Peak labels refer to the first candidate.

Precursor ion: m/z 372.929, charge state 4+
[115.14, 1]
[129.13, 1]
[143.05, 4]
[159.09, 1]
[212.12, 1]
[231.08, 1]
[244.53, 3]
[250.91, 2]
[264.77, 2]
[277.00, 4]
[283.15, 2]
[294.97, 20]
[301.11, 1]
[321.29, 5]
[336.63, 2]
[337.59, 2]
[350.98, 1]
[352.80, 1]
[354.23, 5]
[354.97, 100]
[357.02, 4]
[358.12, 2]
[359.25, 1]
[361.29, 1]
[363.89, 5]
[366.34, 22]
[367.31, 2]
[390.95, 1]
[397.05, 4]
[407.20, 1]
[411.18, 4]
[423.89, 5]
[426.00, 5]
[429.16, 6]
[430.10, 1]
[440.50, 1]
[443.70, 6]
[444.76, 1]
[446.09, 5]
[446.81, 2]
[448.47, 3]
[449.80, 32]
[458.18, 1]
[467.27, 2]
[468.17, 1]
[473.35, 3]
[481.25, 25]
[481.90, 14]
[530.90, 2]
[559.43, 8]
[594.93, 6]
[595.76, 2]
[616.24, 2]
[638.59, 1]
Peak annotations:
366.34 → y6++
423.89 → y7++
481.25 → y8++
530.90 → y9++
559.43 → y10++
594.93 → y11++
449.80 → y13+++
143.05 → b2
429.16 → b6
411.18 → b6-H2O
430.10 → b6 13C
Interpretation: AAASAGVDDPHQHGR (0.99)
Modifications: none
Calculated monoisotopic mass: 1487.6866 Da
Matched intensity: 33%
Bond coverage: 7 of 14
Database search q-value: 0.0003
Neutral mass: 1487.687 Da
Peptide ends: one end was not made by the enzyme

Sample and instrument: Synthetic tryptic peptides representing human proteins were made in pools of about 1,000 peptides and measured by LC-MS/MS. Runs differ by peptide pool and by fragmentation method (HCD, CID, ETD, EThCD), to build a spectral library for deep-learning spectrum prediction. Synthetic tryptic peptide pools, 1 h LC gradient, Orbitrap Fusion Lumos, DDA with HCD, ion trap CID, ETD fragmentation methods. The sample: run type: standard; material: synthetic tryptic peptide pool. The experiment used CID for fragmentation. Fragment tolerance: 0.5 m/z. Material: synthetic peptides.